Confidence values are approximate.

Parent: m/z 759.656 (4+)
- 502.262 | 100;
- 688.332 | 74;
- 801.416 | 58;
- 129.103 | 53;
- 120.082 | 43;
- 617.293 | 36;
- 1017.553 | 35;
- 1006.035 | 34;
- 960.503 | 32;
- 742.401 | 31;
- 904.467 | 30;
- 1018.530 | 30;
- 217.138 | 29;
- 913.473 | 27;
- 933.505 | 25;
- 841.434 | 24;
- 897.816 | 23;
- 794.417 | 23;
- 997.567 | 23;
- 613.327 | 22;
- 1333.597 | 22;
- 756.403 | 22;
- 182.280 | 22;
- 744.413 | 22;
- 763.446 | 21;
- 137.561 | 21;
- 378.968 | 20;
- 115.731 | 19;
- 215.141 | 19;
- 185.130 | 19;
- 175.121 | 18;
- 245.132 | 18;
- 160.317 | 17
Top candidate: ELGEALAQTPEIQSIKAAEAAILADPETR (0.90)
Modified residues: none | Formula: C131H219N35O47 | Protein match: Control of competence regulator ComK, YlbF/YmcA (DEACI_0144, A0A8S0W1L7) | Position in protein: 9-37 | Precursor neutral mass: 3034.595 Da | Stretches of unproven order: E1-L6, A7-T9, P10-I22, P26-T28
Labelled peaks: 175.121 y1, 215.141 a2, 502.262 y4, 613.327 b6, 617.293 y5, 688.332 y6, 794.417 b8-H2O, 801.416 y7, 913.473 b9

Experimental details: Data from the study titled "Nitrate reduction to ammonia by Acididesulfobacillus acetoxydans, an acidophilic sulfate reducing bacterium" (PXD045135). The sample material stems from Acididesulfobacillus acetoxydans. Experimental condition: strain: DSM 29876; material: cells; medium: anoxic basal medium with glycerol and yeast extract; time: mid-exponential phase; treatment: sulfate as electron acceptor (20 mM sulfate). Cleaved with trypsin. The measurements used Orbitrap Exploris 480 as the mass spectrometer and HCD for fragmentation.